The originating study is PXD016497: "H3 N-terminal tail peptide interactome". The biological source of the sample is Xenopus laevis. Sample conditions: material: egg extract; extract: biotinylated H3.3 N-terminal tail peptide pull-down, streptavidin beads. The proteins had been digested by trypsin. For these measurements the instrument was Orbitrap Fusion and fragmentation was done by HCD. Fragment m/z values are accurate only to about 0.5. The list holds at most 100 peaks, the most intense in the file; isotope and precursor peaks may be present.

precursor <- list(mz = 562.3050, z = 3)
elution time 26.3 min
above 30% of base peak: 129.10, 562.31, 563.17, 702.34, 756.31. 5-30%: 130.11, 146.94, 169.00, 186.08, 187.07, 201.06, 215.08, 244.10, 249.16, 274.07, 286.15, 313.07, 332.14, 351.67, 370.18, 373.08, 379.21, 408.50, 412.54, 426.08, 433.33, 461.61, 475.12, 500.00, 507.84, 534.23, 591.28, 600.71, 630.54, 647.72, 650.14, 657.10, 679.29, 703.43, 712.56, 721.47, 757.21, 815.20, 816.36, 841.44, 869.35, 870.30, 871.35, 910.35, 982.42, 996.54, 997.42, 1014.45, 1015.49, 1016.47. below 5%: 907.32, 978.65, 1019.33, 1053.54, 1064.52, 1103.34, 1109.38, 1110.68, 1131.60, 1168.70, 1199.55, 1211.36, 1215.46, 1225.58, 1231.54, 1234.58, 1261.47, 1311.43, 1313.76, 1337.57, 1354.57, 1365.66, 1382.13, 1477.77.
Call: SGVEIGKPTHFTVNAK, probability 0.99
Mods: none; Formula: C75H121N21O23; Monoisotopic mass: 1683.8944 Da; Error: -0.7 ppm; Intensity explained: 32%; Neutral mass: 1683.893 Da
Peak assignments:
y1	146.94
y3	332.14
y6	679.29
y7	816.36
y9	1014.45
y9^2+	507.84
y11	1199.55
y11^2+	600.71
y12^2+	657.10
y13^2+	721.47
b3	244.10
b4	373.08
b9	869.35
y1-H2O	129.10
y2-NH3	201.06
y11-H2O^2+	591.28
b9-H2O^2+	426.08
b9 iso1	870.30